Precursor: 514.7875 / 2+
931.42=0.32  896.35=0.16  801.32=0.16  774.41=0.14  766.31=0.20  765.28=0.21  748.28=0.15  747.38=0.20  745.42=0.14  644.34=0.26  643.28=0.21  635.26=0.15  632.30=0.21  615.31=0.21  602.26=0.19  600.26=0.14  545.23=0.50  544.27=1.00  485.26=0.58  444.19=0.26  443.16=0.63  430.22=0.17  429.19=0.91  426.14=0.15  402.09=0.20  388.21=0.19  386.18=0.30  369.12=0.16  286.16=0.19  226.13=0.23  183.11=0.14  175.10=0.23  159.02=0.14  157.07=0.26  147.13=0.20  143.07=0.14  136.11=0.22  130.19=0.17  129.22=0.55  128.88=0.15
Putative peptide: KVWWPQGK (near certain, 99%)
Theoretical neutral mass: 1027.5603 Da
Error: +0.1 ppm
Matched intensity: 26%
Bonds covered: 4 of 7
Residues whose order the peaks leave open: K1-V2, P5-G7
Fragment assignments: y1-H2O at 129.22 | y1 at 147.13 | Imm-W at 159.02 | a3 at 386.18 | y4 at 429.19 | y4 M+1 at 430.22 | b4 at 600.26 | y5 at 615.31 | y6 at 801.32

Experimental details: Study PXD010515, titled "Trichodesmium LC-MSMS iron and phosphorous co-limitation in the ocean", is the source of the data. Material from Trichodesmium erythraeum IMS101 was analysed. Sample conditions: strain: IMS101. Protease used: trypsin. The experiment used Orbitrap Fusion as its mass spectrometer. Fragment tolerance: 0.5 m/z.